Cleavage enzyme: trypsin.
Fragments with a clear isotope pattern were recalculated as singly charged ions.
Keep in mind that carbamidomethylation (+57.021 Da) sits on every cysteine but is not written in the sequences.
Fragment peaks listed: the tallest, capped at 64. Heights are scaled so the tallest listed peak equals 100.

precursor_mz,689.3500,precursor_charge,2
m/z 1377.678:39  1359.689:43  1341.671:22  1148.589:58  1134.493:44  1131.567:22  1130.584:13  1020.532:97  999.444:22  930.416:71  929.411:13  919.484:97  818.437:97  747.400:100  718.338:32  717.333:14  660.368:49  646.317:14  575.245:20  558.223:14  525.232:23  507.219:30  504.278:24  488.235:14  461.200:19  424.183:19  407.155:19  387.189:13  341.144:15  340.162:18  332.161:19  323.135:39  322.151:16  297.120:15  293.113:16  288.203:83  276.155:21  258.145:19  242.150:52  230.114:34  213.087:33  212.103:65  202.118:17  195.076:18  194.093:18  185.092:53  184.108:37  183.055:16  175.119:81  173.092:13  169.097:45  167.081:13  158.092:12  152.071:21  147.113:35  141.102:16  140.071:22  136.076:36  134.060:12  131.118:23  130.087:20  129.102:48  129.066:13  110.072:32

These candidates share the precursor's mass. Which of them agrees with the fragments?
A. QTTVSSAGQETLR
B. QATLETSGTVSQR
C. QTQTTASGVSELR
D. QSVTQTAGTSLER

Candidate C, QTQTTASGVSELR. b and y ions matched in the spectrum: 4 for A, 1 for B, 11 for C and 2 for D.

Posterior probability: 99%
Fragment ions: y7 = 747.400, y8 = 818.437, y9 = 919.484, y10 = 1020.532, y2 = 288.203, y1 = 175.119, b2-H2O = 212.103, y11 = 1148.589, y6 = 660.368, b2 = 230.114, b2-NH3 = 213.087, b7 = 718.338, y4 = 504.278, y11-NH3 = 1131.567, b3-H2O = 340.162, a2 = 202.118, b3-NH3 = 341.144, y11-H2O = 1130.584, internal-TA = 173.092, y1-NH3 = 158.092